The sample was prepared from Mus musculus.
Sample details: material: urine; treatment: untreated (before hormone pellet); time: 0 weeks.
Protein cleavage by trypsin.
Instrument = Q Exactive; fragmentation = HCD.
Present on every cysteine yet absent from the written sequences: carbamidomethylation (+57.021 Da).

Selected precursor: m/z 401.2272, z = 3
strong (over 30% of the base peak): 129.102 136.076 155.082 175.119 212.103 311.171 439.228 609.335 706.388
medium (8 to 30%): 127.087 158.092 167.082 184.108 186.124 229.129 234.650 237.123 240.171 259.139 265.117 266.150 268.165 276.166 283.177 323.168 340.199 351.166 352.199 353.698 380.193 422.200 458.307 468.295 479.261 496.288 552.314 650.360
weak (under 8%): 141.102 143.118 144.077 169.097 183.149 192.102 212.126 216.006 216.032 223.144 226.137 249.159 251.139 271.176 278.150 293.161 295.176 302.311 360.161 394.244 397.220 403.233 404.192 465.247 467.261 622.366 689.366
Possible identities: {"GKPNVPGIYTR": "99%"}
Mods: none
Intensity explained: 80%
Taxon: Mus musculus
Measured neutral mass: 1200.660 Da
Termini: one end was not made by the enzyme
Residues whose order the peaks leave open: G1-K2
Fragment annotation:
| m/z | ion |
|---|---|
| 175.119 | y1 +R |
| 276.166 | y2 +T |
| 439.228 | y3 +Y |
| 552.314 | y4 +I |
| 609.335 | y5 +G |
| 706.388 | y6 +P |
| 353.698 | y6^2+ |
| 403.233 | y7^2+ +V |
| 186.124 | b2 +GK |
| 283.177 | b3 +P |
| 397.220 | b4 +N |
| 496.288 | b5 +V |
| 650.360 | b7 +PG |
| 158.092 | y1-NH3 |
| 259.139 | y2-NH3 |
| 422.200 | y3-NH3 |
| 689.366 | y6-NH3 |
| 169.097 | b2-NH3 |
| 266.150 | b3-NH3 |
| 380.193 | b4-NH3 |
| 479.261 | b5-NH3 |
| 468.295 | a5 |
| 622.366 | a7 |
| 127.087 | internal-PG-CO |
| 155.082 | internal-PG |
| 184.108 | internal-PN-CO |
| 212.103 | internal-PN |
| 237.123 | internal-YT-CO |
| 265.117 | internal-YT |
| 268.165 | internal-PGI |
| 311.171 | internal-PNV |
| 340.199 | internal-KPN |
| 465.247 | internal-PNVPG |
| 136.076 | Imm-Y |